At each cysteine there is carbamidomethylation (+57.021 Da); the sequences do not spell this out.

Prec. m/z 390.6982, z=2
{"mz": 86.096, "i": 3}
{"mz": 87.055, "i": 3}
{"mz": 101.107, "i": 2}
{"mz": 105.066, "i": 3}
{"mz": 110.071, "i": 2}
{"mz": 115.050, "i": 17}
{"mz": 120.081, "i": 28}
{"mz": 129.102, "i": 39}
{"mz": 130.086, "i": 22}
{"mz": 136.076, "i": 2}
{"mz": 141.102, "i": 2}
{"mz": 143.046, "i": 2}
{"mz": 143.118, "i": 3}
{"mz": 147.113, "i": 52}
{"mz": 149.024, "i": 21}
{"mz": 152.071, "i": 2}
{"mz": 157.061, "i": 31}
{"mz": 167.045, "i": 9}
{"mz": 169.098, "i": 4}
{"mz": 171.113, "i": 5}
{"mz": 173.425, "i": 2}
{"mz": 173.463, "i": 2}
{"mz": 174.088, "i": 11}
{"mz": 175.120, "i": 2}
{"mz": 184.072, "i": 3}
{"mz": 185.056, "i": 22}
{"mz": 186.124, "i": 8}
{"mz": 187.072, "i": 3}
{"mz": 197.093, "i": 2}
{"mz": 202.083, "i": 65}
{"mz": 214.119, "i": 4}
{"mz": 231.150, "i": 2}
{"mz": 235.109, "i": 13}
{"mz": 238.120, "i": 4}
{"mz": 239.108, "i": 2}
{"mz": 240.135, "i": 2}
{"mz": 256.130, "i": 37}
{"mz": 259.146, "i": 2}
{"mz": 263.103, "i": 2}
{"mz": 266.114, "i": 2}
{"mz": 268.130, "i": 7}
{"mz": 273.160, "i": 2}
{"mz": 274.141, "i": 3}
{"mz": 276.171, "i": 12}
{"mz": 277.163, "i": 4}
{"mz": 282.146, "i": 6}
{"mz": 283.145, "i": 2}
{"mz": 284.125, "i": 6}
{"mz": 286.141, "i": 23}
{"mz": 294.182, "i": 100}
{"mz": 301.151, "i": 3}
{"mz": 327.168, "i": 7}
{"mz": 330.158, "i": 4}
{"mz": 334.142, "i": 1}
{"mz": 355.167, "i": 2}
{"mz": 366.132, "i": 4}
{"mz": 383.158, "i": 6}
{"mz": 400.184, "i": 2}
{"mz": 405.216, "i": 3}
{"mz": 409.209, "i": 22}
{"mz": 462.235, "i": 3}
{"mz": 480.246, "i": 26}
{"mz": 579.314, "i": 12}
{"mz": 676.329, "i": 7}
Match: SNVADFK, high, 99%
Modified residues: none
Monoisotopic mass: 779.3814 Da
Error: +0.6 ppm
Bonds covered: 5 of 6
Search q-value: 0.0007
From protein: D-galactose/methyl-galactoside binding periplasmic protein MglB (mglB, D5RD12)
Protein positions: 335-341
Protein's organism: Fusobacterium nucleatum
Order not fixed by the main ion series: S1-N2
Fragment assignments:
* 147.113 = y1
* 294.182 = y2
* 409.209 = y3
* 480.246 = y4
* 579.314 = y5
* 202.083 = b2
* 301.151 = b3
* 129.102 = y1-H2O
* 130.086 = y1-NH3
* 276.171 = y2-H2O
* 462.235 = y4-H2O
* 676.329 = y6-NH3
* 184.072 = b2-H2O
* 185.056 = b2-NH3
* 284.125 = b3-NH3
* 174.088 = a2
* 273.160 = a3
* 143.118 = internal-VA-CO
* 171.113 = internal-VA
* 186.124 = internal-NV-CO
* 187.072 = internal-AD
* 214.119 = internal-NV
* 235.109 = internal-DF-CO
* 263.103 = internal-DF
* 286.141 = internal-VAD
* 334.142 = internal-ADF
* 400.184 = internal-NVAD
* 87.055 = imm. N
* 101.107 = imm. K
* 120.081 = imm. F

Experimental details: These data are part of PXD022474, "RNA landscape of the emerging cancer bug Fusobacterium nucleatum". The material is from Fusobacterium nucleatum subsp. nucleatum ATCC 23726. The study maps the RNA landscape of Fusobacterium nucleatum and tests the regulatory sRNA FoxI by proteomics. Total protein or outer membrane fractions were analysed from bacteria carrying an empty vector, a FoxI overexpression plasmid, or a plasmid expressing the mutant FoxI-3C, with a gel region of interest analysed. Sample conditions: strain: ATCC 23726. The protein sample was treated with trypsin for digestion. Tandem mass spectra were obtained on Orbitrap Fusion by means of HCD fragmentation.